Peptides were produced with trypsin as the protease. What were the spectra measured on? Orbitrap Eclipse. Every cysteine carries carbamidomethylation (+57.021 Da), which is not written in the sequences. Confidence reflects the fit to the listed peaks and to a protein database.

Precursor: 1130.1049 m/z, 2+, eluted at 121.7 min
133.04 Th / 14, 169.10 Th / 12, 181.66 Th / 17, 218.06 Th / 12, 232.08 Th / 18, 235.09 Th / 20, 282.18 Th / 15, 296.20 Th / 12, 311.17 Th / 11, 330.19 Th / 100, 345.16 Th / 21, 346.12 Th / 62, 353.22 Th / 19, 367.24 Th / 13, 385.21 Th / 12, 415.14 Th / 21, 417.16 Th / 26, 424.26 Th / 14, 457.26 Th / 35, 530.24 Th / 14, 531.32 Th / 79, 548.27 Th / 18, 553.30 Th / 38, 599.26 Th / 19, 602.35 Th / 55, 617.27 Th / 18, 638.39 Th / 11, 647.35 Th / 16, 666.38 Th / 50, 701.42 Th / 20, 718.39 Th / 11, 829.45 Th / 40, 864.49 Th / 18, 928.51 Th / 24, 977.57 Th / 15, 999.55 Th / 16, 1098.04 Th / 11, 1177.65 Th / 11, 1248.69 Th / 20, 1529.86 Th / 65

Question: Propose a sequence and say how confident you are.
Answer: IACGQSIPAIAAELYVAPSTVK (confidence 99%)

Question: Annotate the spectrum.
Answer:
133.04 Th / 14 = imm C(cam), 169.10 Th / 12 = none, 181.66 Th / 17 = none, 218.06 Th / 12 = none, 232.08 Th / 18 = none, 235.09 Th / 20 = none, 282.18 Th / 15 = int IPA, 296.20 Th / 12 = none, 311.17 Th / 11 = none, 330.19 Th / 100 = none, 345.16 Th / 21 = b3, 346.12 Th / 62 = int CGQ, 353.22 Th / 19 = int PAIA, 367.24 Th / 13 = none, 385.21 Th / 12 = int IAAE, 415.14 Th / 21 = none, 417.16 Th / 26 = int ACGQ, 424.26 Th / 14 = int PAIAA, 457.26 Th / 35 = none, 530.24 Th / 14 = b5, 531.32 Th / 79 = y5, 548.27 Th / 18 = none, 553.30 Th / 38 = int PAIAAE, 599.26 Th / 19 = b6-H2O, 602.35 Th / 55 = y6, 617.27 Th / 18 = b6, 638.39 Th / 11 = none, 647.35 Th / 16 = none, 666.38 Th / 50 = none, 701.42 Th / 20 = y7, 718.39 Th / 11 = none, 829.45 Th / 40 = none, 864.49 Th / 18 = y8, 928.51 Th / 24 = none, 977.57 Th / 15 = y9, 999.55 Th / 16 = none, 1098.04 Th / 11 = none, 1177.65 Th / 11 = y11, 1248.69 Th / 20 = y12, 1529.86 Th / 65 = y15

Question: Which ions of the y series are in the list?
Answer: y5, y6, y7, y8, y9, y11, y12 and y15.

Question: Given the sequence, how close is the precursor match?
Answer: Expected m/z 1130.1063; deviation -1.2 ppm.

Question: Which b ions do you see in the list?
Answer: b3, b5 and b6.